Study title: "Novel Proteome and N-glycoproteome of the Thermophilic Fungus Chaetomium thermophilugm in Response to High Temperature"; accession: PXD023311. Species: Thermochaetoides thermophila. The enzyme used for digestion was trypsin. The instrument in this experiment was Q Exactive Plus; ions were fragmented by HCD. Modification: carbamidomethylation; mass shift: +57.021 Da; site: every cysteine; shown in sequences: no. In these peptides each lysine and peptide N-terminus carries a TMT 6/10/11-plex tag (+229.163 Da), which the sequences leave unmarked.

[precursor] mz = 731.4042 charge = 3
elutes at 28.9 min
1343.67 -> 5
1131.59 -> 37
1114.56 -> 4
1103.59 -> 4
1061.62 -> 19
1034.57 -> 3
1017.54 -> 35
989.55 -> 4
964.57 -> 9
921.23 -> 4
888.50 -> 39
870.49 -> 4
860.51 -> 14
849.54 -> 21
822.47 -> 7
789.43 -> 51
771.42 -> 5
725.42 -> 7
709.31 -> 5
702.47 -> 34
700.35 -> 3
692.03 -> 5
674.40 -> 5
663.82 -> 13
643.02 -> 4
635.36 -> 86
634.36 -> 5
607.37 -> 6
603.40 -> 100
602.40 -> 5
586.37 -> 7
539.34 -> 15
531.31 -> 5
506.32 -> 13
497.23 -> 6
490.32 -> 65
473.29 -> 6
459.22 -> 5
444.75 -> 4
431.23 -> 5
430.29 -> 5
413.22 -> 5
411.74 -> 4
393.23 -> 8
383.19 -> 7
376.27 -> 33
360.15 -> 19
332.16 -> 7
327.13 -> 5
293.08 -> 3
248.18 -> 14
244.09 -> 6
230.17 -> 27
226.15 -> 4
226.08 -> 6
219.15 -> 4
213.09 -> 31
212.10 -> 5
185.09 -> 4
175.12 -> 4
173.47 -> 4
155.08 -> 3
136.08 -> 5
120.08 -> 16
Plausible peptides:
#1 YLEPGVENPDFVLNK [0.99]
Modified residues: only the fixed ones | Calculated monoisotopic mass: 2191.1931 Da | Precursor error: -1.0 ppm | Explained intensity: 84% | Bonds covered: 13 of 14 | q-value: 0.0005 | Organism: Chaetomium thermophilum
Peak annotations:
- y1, 376.27
- y2, 490.32
- y3, 603.40
- y4, 702.47
- y5, 849.54
- y6, 964.57
- y7, 1061.62
- y7^2+, 531.31
- b1, 393.23
- b2, 506.32
- b3, 635.36
- b5, 789.43
- b6, 888.50
- b7, 1017.54
- b8, 1131.59
- b10, 1343.67
- y2-NH3, 473.29
- y3-NH3, 586.37
- b5-H2O, 771.42
- b6-H2O, 870.49
- b8-NH3, 1114.56
- a3, 607.37
- a6, 860.51
- a7, 989.55
- a8, 1103.59
- int PG, 155.08
- int PD-CO, 185.09
- int NP, 212.10
- int PD, 213.09
- int EN-H2O, 226.08
- int EN, 244.09
- int NPD, 327.13
- int PDF, 360.15
- int EPGV, 383.19
- int PDFV, 459.22
- int PGVEN, 497.23
- imm F, 120.08
- imm Y, 136.08
- intact tag, 230.17